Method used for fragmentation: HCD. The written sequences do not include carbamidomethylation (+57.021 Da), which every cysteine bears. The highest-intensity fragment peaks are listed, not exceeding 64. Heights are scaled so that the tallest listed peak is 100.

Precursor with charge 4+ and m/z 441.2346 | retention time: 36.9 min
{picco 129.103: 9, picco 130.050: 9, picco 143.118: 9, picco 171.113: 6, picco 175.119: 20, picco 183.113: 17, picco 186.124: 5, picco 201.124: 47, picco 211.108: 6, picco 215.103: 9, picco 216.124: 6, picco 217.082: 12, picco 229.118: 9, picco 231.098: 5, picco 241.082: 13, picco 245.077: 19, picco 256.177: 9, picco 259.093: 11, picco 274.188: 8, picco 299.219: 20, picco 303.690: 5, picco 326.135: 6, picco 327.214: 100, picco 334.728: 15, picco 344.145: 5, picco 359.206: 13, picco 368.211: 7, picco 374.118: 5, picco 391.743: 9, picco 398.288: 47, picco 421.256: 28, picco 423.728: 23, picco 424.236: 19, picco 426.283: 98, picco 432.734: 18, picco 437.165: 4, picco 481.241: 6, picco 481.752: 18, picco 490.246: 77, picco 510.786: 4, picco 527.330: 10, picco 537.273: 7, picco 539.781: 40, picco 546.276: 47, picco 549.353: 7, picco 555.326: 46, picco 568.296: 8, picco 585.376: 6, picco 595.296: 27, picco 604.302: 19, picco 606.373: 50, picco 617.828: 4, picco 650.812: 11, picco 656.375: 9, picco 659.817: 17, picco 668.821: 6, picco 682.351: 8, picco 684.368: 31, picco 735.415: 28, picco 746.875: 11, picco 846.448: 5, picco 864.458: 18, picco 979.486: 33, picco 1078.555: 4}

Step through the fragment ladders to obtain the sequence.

The precursor appears at m/z 441.2346 with charge 4+; its neutral mass is 1760.909 Da.

y series, C-terminal residue first, counted from water plus a proton (19.018):
y1 175.119: +156.101 = R
y2 274.188: +99.069 = V
y3 421.256: +147.068 = F
y4 549.353: +128.097 = K
y5 606.373: +57.020 = G
y6 735.415: +129.042 = E
y7 864.458: +129.043 = E
y8 979.486: +115.028 = D
y9 1078.555: +99.069 = V
The gap from the last y ion to the whole peptide (MH+) is 683.36, which corresponds to residues not identified by this step

b series from the N-terminal end, starting value H+ (1.007):
b2 256.177: +255.170 = possibly R + V (order not shown)
b3 327.214: +71.037 = A
b4 426.283: +99.069 = V
b5 555.326: +129.043 = E
b6 684.368: +129.042 = E

These singly charged ions give only part of the sequence: (255.170 Da)AVEEVDEEGKFVR.

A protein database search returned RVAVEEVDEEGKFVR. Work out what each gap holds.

The gap of 255.170 is RV, calculated 255.170.
Its calculated mass is 1760.906 Da, and the precursor gives 1760.909.

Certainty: 99%
Fragment assignments:
m/z 327.214: b3
m/z 426.283: b4
m/z 490.246: y8++
m/z 606.373: y5
m/z 201.124: int VE-CO
m/z 398.288: a4
m/z 555.326: b5
m/z 539.781: y9++
m/z 979.486: y8
m/z 684.368: b6
m/z 421.256: y3
m/z 735.415: y6
m/z 595.296: y10-H2O++
m/z 423.728: y7-H2O++
m/z 299.219: a3
m/z 175.119: y1
m/z 604.302: y10++
m/z 245.077: int DE
m/z 864.458: y7
m/z 432.734: y7++
m/z 659.817: y11-H2O++
m/z 359.206: y6-H2O++
m/z 241.082: int EE-H2O
m/z 217.082: int DE-CO
m/z 259.093: int EE
m/z 527.330: a5
m/z 229.118: int VE
m/z 215.103: int VD
m/z 143.118: int VA-CO
m/z 656.375: a6
m/z 256.177: b2
m/z 274.188: y2
m/z 368.211: y6++
m/z 549.353: y4
m/z 668.821: y11++
m/z 171.113: int VA
m/z 326.135: int EVD-H2O
m/z 481.241: y8-H2O++
m/z 211.108: int VE-H2O
m/z 303.690: y5++
m/z 374.118: int DEE
m/z 846.448: y7-H2O
m/z 186.124: int GK
m/z 231.098: int EE-CO
m/z 344.145: int EVD
m/z 1078.555: y9